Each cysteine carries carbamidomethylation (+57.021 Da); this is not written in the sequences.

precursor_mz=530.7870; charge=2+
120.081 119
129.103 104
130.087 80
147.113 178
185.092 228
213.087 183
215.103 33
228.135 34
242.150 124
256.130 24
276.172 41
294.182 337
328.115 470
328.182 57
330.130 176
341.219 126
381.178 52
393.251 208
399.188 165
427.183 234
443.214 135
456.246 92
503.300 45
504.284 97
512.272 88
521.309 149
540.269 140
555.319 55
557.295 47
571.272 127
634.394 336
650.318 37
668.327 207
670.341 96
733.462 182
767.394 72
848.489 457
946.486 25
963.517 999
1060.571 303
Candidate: PDDVLQVFK
Certainty: secure
Precursor mass error: -0.6 ppm
Intensity explained: 93%
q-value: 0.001
Protein match: Bleomycin hydrolase (LOC113502864, A0A7E5WI75)
Position in protein: 454-462
Organism: Trichoplusia ni
Measured neutral mass: 1059.559 Da
Cleavage: one end was not made by the enzyme
Labelled peaks: 120.081 F immonium, 129.103 y1-H2O, 130.087 y1-NH3, 147.113 y1, 185.092 a2, 213.087 b2, 215.103 internal-DV, 228.135 internal-QV, 242.150 internal-LQ, 276.172 y2-H2O, 294.182 y2, 328.115 b3, 330.130 internal-DDV, 341.219 internal-VLQ, 393.251 y3, 399.188 a4, 427.183 b4, 443.214 internal-DDVL, 456.246 internal-DVLQ, 503.300 y4-H2O, 504.284 y4-NH3, 512.272 a5, 521.309 y4, 540.269 b5, 634.394 y5, 650.318 b6-H2O, 668.327 b6, 733.462 y6, 767.394 b7, 848.489 y7, 946.486 y8-NH3, 963.517 y8, 1060.571 parent

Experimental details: Organisms in this study: Spodoptera frugiperda and Trichoplusia ni. Proteins were subjected to digestion with trypsin. Multiply charged fragments may be listed at their singly charged m/z, since the data were charge-deconvoluted.